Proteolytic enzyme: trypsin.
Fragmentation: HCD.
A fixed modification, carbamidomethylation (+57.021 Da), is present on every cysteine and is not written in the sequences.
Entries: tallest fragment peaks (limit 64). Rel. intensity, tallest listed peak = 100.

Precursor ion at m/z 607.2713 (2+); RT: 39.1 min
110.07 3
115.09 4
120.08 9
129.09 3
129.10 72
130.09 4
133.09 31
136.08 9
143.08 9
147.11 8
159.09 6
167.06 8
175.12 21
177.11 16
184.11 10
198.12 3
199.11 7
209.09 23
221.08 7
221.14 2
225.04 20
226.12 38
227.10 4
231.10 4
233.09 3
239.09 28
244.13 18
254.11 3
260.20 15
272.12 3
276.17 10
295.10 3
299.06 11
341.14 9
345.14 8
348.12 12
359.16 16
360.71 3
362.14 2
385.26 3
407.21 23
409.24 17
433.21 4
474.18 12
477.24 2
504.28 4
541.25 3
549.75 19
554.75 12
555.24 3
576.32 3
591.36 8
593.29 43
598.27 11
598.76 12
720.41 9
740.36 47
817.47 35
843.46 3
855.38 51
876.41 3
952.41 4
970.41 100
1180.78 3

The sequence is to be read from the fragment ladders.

The precursor has m/z 607.2713 and charge 2+, which gives a neutral mass of 1212.528 Da.

y series, reading in from the C-terminus, initial value water plus a proton (19.018):
y1 175.12: +156.10 = R
y2 276.17: +101.05 = T
y3 407.21: +131.04 = M
y4 593.29: +186.08 = W
y5 740.36: +147.07 = F
y6 855.38: +115.02 = tentatively D
y7 970.41: +115.03 = D
Remainder from the last y ion to MH+: 243.13 = a mass that would fit D + K, or R + S

Starting from a proton (1.007), the b series reads from the N-terminus:
b2 244.13: +243.12 = a mass that would fit D + K, or R + S
b3 359.16: +115.03 = D
b4 474.18: +115.02 = tentatively D

These steps get as far as [243.12]D[115.02]FWMTR, leaving the gaps open.

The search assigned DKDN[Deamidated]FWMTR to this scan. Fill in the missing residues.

The gap of 243.12 is DK, calculated 243.122.
The gap of 115.02 is N[Deamidated], calculated 115.027.
Peptide mass: 1212.523 Da (calculated).

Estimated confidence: very strong
Ion assignments: 175.12 -> y1 | 276.17 -> y2 | 407.21 -> y3 | 593.29 -> y4 | 740.36 -> y5 | 855.38 -> y6 | 970.41 -> y7 | 549.75 -> y8(2+) | 244.13 -> b2 | 359.16 -> b3 | 474.18 -> b4 | 541.25 -> y8-NH3(2+) | 226.12 -> b2-H2O | 227.10 -> b2-NH3 | 341.14 -> b3-H2O | 598.27 -> parent-H2O(2+) | 233.09 -> int MT | 120.08 -> imm F | 159.09 -> imm W | 598.76 -> parent-H2O(2+) 13C